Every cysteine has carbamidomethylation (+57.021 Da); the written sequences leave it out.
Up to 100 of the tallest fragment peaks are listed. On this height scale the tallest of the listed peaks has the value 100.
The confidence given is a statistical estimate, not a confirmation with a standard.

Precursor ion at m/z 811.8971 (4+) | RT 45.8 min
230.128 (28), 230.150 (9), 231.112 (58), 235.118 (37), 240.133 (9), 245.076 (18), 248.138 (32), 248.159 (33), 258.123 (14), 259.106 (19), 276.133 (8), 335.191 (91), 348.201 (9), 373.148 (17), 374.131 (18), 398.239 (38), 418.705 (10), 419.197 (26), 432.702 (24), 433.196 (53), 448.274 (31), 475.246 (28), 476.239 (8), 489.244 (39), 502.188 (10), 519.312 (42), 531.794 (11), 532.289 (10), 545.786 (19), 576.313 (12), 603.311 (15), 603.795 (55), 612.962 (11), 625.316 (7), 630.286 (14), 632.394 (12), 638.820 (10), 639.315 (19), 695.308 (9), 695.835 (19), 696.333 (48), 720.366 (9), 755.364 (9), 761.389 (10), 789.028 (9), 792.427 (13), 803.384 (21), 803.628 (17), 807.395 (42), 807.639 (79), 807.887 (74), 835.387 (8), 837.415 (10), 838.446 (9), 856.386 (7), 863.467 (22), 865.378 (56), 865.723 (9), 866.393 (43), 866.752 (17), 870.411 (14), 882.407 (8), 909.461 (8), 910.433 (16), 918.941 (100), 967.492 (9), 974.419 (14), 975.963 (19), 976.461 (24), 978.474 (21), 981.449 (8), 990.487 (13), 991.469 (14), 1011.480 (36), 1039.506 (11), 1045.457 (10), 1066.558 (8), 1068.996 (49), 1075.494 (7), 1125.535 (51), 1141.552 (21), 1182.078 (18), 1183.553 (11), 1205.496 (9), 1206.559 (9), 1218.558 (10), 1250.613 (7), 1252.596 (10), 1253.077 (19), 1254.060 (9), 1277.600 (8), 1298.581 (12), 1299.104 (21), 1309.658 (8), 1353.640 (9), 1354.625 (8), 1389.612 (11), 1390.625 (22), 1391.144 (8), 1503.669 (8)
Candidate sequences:
1. QFDEKPHLLDANPTERPDYDACIAISTK (firm, 99%)
Mods: only the fixed ones
Formula: C141H218N38O48S
Monoisotopic mass: 3243.5506 Da
Error: +2.7 ppm
Explained intensity: 70%
Backbone bonds with an ion: 20 of 27
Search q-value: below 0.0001
Order not fixed by the main ion series: D3-P6, T14-E15, P17-D18, Y19-D20, T27-K28
Assignments:
y2-H2O 230.150
internal-PH 235.118
internal-DE 245.076
a2 248.138
y2 248.159
b2-H2O 258.123
b2-NH3 259.106
b2 276.133
y3 335.191
internal-PHL 348.201
b3-H2O 373.148
b3-NH3 374.131
b7-H2O(2+) 432.702
b7-NH3(2+) 433.196
y4 448.274
b8-H2O(2+) 489.244
b4-H2O 502.188
y5 519.312
b9-H2O(2+) 545.786
internal-PHLLD 576.313
b10-NH3(2+) 603.795
y16(3+) 612.962
b5-H2O 630.286
y6 632.394
b11-H2O(2+) 638.820
b11-NH3(2+) 639.315
b12-H2O(2+) 695.835
b12-NH3(2+) 696.333
y13(2+) 755.364
y7 792.427
precursor-H2O(4+) 807.395
precursor-NH3(4+) 807.639
precursor-NH3(4+) M+1 807.887
y8 863.467
b7-NH3 865.378
y15(2+) 870.411
b7 882.407
y16-NH3(2+) 910.433
y16(2+) 918.941
y17(2+) 975.963
y17(2+) M+1 976.461
y26(3+) 990.487
y18(2+) 1011.480
y27(3+) 1039.506
y19(2+) 1068.996
y20(2+) 1125.535
y10 1141.552
y21(2+) 1182.078
b10-NH3 1206.559
b21-NH3(2+) 1218.558
y22(2+) 1250.613
b11-NH3 1277.600
b22-NH3(2+) 1298.581
y12 1353.640
b23-H2O(2+) 1354.625
b24-NH3(2+) 1390.625

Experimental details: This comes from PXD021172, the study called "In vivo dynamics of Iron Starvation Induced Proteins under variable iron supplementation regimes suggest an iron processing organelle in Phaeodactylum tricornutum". Material from Phaeodactylum tricornutum was analysed. Experimental condition: material: cells. The peptides result from digestion with trypsin. Spectra were acquired on Q Exactive Plus.